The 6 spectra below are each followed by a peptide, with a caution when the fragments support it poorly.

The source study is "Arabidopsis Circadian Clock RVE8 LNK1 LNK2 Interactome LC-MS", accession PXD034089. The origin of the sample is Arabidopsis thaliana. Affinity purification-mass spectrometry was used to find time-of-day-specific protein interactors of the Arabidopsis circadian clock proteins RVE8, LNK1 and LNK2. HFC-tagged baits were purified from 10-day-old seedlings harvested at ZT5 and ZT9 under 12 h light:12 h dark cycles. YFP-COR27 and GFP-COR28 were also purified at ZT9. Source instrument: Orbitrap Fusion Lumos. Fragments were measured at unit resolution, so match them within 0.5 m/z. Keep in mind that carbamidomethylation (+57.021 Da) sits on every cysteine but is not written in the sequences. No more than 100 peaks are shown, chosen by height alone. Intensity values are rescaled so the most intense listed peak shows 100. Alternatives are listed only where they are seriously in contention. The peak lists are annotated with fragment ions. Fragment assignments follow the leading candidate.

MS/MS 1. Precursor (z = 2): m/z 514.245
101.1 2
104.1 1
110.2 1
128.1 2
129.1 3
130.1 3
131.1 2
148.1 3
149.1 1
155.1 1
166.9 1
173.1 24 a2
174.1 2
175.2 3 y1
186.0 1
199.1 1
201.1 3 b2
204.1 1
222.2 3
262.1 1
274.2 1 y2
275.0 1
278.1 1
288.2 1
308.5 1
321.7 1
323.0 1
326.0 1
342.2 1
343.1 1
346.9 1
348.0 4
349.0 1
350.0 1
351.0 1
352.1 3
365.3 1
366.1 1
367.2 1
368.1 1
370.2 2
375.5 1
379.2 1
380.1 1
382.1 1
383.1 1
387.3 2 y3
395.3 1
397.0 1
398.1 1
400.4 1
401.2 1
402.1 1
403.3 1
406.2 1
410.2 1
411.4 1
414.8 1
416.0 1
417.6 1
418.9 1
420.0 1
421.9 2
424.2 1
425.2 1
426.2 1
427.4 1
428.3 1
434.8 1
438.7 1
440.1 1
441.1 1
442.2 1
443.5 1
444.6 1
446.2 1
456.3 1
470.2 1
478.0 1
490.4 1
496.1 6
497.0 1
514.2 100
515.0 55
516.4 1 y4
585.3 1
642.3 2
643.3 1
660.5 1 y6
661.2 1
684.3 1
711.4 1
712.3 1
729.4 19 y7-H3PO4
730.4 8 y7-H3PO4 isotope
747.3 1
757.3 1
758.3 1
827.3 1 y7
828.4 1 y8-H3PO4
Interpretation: TVS(ph)GSEIVR
Reliability: moderate
Competing matches: TVSGS(ph)EIVR (very weak)
Localization is not certain.
Taxon: Arabidopsis thaliana | Neutral mass: 1026.475 Da

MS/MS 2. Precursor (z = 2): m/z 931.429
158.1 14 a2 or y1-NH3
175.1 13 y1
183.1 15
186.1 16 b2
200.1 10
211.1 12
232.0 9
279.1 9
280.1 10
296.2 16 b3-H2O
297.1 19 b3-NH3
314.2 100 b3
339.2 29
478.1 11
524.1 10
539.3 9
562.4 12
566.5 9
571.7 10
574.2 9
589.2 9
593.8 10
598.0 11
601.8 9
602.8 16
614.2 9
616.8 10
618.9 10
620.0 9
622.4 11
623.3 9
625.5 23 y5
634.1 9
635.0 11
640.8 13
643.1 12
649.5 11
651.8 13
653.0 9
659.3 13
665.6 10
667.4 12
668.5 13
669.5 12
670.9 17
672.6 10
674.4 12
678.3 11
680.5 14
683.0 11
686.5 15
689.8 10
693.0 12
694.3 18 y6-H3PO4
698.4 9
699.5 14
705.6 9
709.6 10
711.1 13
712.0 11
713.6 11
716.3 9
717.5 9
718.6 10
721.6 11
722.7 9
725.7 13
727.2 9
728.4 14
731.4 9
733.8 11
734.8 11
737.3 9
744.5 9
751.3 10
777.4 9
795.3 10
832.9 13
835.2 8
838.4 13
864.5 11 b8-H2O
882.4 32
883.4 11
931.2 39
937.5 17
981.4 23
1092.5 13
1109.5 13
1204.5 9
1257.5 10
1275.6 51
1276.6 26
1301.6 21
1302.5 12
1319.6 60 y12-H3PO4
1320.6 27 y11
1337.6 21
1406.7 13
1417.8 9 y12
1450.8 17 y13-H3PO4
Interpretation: NAQMPLQVSTS(ph)FTTTR
Reliability: weak
Competing matches: NAQMPLQVST(ph)SFTTTR (very weak); NAQMPLQVSTSFTTT(ph)R (very weak); NAQMPLQVS(ph)TSFTTTR (very weak)
Localization is not certain.
Taxon: Arabidopsis thaliana | Neutral mass: 1860.843 Da

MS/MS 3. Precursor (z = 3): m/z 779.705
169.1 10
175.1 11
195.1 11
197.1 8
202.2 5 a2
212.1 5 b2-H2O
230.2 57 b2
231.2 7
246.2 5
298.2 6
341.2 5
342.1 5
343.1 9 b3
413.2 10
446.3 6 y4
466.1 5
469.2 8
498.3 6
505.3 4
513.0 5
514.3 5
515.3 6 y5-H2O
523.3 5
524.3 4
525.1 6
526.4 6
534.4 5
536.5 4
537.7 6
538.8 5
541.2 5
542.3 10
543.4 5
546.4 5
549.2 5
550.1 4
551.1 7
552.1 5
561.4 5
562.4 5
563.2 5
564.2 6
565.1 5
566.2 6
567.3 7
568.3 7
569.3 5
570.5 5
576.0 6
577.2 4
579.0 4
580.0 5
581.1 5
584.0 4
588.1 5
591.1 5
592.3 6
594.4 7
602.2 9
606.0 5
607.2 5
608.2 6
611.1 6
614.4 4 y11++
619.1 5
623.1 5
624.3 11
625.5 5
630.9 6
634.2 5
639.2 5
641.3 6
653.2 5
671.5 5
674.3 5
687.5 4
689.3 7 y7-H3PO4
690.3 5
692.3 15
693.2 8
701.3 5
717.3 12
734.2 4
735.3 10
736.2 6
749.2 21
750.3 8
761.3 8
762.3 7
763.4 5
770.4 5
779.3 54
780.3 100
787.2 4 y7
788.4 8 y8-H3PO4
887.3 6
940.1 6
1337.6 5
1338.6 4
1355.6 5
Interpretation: TQIPVTDEPENQVVSS(ph)SNGKK
Reliability: weak
Competing matches: TQIPVTDEPENQVVSSS(ph)NGKK (weak); TQIPVTDEPENQVVS(ph)SSNGKK (very weak)
Localization is not certain.
Taxon: Arabidopsis thaliana | Neutral mass: 2336.093 Da

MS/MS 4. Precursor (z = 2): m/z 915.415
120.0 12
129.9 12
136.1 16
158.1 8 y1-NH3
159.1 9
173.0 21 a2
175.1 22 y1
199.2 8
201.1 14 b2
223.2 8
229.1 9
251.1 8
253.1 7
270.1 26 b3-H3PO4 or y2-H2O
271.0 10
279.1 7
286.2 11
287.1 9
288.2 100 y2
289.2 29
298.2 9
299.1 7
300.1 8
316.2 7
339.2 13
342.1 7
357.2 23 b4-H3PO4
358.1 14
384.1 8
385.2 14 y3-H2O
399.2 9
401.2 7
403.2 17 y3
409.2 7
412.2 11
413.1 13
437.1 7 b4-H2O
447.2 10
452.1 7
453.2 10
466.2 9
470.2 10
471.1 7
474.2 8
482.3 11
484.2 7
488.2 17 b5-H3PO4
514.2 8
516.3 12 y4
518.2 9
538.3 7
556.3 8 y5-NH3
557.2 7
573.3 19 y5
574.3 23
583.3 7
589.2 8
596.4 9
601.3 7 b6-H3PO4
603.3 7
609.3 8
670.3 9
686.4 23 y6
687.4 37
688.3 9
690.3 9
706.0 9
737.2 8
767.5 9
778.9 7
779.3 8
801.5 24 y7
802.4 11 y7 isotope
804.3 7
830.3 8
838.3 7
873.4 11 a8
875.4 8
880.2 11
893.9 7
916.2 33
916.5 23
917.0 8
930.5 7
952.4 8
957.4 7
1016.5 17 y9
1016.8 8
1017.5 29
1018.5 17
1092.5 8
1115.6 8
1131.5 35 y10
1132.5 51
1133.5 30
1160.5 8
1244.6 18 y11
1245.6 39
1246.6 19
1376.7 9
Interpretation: SLS(ph)SMLDSQDLGLDIR
Reliability: moderate
Competing matches: SLSS(ph)MLDSQDLGLDIR (very weak)
Localization is not certain.
Neutral mass: 1828.815 Da

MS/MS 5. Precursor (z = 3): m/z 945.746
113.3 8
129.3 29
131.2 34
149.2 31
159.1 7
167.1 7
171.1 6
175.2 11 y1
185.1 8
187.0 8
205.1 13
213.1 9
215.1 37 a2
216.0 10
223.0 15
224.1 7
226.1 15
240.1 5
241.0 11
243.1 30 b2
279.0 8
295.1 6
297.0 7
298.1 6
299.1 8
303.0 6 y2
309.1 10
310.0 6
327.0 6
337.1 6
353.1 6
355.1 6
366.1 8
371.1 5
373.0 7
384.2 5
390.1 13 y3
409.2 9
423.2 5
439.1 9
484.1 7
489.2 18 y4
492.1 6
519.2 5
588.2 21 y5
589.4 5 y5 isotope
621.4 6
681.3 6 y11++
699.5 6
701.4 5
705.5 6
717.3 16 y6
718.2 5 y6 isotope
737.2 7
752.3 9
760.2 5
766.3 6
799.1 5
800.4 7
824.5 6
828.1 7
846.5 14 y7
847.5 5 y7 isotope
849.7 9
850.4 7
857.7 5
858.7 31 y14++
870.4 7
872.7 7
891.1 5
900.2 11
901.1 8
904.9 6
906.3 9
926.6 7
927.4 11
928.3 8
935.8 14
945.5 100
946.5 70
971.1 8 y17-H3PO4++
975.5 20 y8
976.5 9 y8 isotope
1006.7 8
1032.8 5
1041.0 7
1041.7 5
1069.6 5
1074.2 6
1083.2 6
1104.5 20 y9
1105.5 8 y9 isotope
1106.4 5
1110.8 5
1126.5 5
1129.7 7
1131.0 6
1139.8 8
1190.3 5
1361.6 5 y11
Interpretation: LETGGTS(ph)AAAT(ph)PKEEKEEEEVVSQR
Reliability: weak
Competing matches: LET(ph)GGTSAAAT(ph)PKEEKEEEEVVSQR (very weak); LETGGT(ph)SAAAT(ph)PKEEKEEEEVVSQR (very weak)
Localization is not certain.
Neutral mass: 2834.216 Da

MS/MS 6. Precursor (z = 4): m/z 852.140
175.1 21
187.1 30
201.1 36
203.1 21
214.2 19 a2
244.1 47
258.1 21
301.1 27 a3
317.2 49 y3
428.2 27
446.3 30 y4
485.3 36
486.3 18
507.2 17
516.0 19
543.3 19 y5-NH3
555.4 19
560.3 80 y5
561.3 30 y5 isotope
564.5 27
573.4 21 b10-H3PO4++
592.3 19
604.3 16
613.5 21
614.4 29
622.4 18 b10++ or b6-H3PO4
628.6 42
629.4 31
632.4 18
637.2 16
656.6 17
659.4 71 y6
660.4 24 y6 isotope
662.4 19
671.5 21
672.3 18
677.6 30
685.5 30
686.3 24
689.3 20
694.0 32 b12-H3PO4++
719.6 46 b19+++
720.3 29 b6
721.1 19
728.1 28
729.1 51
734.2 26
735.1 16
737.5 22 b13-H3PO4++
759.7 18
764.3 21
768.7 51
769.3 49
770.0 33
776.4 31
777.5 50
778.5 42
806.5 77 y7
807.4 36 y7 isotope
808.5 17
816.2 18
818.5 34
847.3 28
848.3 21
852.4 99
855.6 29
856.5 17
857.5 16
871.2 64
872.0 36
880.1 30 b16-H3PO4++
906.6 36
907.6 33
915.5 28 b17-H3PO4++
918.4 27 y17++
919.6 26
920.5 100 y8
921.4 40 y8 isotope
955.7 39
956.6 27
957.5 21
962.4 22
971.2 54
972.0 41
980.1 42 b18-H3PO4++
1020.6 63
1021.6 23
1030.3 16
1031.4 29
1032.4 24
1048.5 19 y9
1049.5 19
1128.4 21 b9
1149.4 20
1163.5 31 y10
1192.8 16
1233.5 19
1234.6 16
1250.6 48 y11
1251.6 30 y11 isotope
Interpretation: QLSS(ph)HSRDHDQISVGEAEVSDQNFVNEGIK
Reliability: weak
Competing matches: QLS(ph)SHSRDHDQISVGEAEVSDQNFVNEGIK (very weak); QLSSHS(ph)RDHDQISVGEAEVSDQNFVNEGIK (very weak)
Localization is not certain.
Taxon: Arabidopsis thaliana | Neutral mass: 3404.531 Da